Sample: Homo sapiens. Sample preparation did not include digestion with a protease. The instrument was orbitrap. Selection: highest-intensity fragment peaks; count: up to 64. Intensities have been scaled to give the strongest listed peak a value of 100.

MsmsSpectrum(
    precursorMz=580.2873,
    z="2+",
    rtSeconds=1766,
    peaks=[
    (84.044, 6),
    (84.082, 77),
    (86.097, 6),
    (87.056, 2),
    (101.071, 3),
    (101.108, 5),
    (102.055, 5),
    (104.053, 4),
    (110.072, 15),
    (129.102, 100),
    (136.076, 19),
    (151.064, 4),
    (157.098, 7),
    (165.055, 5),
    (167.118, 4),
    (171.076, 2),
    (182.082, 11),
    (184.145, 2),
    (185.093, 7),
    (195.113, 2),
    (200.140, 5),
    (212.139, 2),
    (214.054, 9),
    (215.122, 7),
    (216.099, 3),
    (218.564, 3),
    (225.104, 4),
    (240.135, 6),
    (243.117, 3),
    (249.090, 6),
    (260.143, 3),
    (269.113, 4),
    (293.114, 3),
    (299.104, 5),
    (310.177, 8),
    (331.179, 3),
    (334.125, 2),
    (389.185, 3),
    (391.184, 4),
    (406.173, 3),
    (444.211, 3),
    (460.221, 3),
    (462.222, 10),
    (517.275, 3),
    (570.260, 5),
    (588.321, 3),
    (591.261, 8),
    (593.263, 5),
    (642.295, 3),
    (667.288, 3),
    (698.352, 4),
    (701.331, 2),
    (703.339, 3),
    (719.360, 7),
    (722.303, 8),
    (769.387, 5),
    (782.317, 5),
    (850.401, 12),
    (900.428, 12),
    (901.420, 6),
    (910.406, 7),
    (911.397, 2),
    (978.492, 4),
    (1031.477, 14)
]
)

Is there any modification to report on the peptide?
No, there is none to report.

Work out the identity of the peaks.
182.082 [y1 +Y] | 310.177 [y2 +K] | 570.260 [y4 +ME] | 698.352 [y5 +K] | 769.387 [y6 +A] | 900.428 [y7 +M] | 1031.477 [y8 +M] | 260.143 [b2 +KM] | 391.184 [b3 +M] | 462.222 [b4 +A] | 850.401 [b7 +KME] | 978.492 [b8 +K] | 243.117 [b2-NH3] | 444.211 [b4-H2O] | 703.339 [b6-H2O] | 101.108 [a1] | 331.179 [int MAK] | 334.125 [int MMA] | 389.185 [int KME] | 460.221 [int AKME] | 84.044 [imm(E-H2O)] | 84.082 [imm(K-NH3)] | 102.055 [imm(E)] | 104.053 [imm(M)] | 136.076 [imm(Y)]

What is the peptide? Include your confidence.
KMMAKMEKY (confidence 99%)
Looks chimeric with: TM[Oxidation]KDFNHSY/2 at m/z 579.75, with 249.090 [b2] | 269.113 [y2] | 406.173 [y3] | 667.288 [y5] | 782.317 [y6] | 910.406 [y7]